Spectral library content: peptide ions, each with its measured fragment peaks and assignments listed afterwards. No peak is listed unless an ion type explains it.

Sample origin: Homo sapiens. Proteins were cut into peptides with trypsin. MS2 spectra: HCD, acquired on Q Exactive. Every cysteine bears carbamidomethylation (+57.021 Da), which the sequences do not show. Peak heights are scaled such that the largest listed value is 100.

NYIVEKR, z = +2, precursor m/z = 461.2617
136.076	37	imm. Y
175.119	23	y1
185.165	4	int IV-CO
213.160	2	int IV
249.159	8	int YI-CO
250.118	87	a2
261.087	3	b2-NH3
266.166	2	y4^2
277.155	3	int YI
278.113	23	b2
286.189	3	y2-NH3
303.214	33	y2
322.708	6	y5^2
374.171	2	b3-NH3
391.197	12	b3
404.240	6	y6^2
415.230	2	y3-NH3
432.256	16	y3
452.748	6	parent-NH3^2
514.297	3	y4-NH3
531.324	75	y4
627.382	4	y5-NH3
644.408	100	y5
807.471	9	y6
Probability correct: 99%